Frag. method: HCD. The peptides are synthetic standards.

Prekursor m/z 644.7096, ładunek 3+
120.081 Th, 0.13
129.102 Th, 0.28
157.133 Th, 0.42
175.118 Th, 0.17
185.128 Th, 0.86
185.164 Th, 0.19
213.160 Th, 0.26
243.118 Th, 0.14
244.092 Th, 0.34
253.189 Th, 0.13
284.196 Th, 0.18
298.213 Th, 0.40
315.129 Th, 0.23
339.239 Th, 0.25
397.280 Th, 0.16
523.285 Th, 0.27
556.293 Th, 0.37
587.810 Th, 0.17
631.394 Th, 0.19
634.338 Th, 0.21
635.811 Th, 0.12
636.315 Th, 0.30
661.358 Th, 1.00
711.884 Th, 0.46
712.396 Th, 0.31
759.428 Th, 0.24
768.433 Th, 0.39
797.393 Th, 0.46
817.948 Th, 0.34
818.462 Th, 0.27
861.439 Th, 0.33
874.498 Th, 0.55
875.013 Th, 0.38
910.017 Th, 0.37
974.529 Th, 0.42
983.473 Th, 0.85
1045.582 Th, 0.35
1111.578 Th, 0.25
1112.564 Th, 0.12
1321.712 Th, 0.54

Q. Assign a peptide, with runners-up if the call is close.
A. IALVLTPLKWYQSMIR [99%]

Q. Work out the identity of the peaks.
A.
157.133  a2
175.118  y1
185.128  b2
185.164  internal LV-CO
213.160  internal LV
284.196  internal ALV
298.213  b3
339.239  internal PLK
397.280  b4
556.293  y8^2
634.338  y5
661.358  y10^2
711.884  y11^2
759.428  y12-H2O^2
768.433  y12^2
797.393  y6
817.948  y13^2
874.498  y14^2
910.017  y15^2
983.473  y7
1111.578  y8
1321.712  y10